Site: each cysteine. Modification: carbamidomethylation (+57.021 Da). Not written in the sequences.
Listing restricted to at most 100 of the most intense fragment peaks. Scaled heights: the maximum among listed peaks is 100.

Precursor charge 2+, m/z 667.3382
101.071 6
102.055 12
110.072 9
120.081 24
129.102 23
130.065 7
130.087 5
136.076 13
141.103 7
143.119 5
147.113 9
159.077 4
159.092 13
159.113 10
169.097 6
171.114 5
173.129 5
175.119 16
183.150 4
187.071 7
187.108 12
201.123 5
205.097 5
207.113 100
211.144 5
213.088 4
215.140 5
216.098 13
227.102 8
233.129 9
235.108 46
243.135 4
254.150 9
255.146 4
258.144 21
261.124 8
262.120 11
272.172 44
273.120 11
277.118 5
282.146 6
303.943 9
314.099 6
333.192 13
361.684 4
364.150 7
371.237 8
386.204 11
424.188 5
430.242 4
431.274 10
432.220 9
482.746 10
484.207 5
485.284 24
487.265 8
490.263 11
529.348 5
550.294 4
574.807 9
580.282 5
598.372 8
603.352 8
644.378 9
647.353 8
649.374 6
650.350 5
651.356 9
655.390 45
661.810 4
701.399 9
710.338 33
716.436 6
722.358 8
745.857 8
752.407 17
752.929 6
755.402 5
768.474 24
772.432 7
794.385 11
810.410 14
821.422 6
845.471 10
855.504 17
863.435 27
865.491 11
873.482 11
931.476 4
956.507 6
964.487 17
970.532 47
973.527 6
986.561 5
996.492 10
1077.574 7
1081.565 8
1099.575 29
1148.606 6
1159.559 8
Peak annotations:
y1	175.119
y2	272.172
y3	371.237
y4	485.284
y5	598.372
y6	655.390
y7	768.474
y8	855.504
y9	970.532
y10	1099.575
y10++	550.294
b2	235.108
b3	364.150
b11	1159.559
y2-NH3	255.146
y10-H2O	1081.565
a2	207.113
internal-SLG	258.144
Imm-E	102.055
Imm-F	120.081
Leading candidate: SFEN[Deamidated]SLGINVPR 0.99
Modifications: deamidation on N4
Monoisotopic mass: 1332.6674 Da
Bond coverage: 10 of 11
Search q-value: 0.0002
Source protein: UTP--glucose-1-phosphate uridylyltransferase (Ugp2, Q91ZJ5)
Residues: 378-389

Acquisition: Sample from Mus musculus. The enzyme used for digestion was trypsin. Instrument and fragmentation method: Q Exactive HF-X, HCD.